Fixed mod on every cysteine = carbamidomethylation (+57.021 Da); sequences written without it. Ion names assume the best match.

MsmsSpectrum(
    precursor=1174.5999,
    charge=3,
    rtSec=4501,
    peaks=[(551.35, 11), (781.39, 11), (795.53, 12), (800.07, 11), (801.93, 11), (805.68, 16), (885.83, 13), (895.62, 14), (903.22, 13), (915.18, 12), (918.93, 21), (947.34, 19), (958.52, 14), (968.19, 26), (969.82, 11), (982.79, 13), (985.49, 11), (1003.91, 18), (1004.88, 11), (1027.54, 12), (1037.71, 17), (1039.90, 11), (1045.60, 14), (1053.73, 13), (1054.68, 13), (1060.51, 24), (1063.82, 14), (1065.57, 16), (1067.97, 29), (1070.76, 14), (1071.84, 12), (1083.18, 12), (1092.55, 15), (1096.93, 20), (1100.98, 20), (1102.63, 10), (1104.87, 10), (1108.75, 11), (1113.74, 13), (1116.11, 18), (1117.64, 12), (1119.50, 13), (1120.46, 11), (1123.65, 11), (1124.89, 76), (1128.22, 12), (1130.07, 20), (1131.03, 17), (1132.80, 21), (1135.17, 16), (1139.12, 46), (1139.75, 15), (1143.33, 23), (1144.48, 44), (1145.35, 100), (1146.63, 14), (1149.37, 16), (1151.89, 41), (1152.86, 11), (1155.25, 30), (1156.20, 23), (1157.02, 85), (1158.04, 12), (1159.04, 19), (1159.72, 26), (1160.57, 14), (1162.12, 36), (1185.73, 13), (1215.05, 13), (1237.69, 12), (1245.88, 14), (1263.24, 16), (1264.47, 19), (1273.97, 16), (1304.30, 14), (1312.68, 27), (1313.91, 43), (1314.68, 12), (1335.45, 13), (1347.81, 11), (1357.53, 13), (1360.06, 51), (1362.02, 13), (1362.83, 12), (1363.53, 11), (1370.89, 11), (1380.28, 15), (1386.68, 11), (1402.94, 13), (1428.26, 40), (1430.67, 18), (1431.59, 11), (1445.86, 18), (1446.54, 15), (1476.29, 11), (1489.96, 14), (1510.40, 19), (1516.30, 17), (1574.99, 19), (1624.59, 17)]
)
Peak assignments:
968.19 b19++
1067.97 b21++ +AE
1124.89 b22++ +L
1245.88 b24++ +NQ
1360.06 b26++ +EV
1445.86 b28++ +TA
1510.40 b29++ +E
1574.99 b30++ +E
1624.59 b31++ +V
Candidate peptides:
  LN[Deamidated]GGAMRVPTPNVSLVDLVAELNQEVTAEEVNAA [0.65]
  LNGGAMRVPTPN[Deamidated]VSLVDLVAELNQEVTAEEVNAA [0.15]
These differ only in where the modification sits.
Measured neutral mass: 3520.778 Da

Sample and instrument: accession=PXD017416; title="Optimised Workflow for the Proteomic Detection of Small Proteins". Taxonomy: Bacillus subtilis subsp. subtilis str. 168. Conditions of this sample: strain: 168 trp+; material: cells (intracellular proteins); extract: Lys-C digest; method: LTQ Orbitrap Elite, CID. How were the ions fragmented? By CID. Fragments were measured at unit resolution, so match them within 0.5 m/z.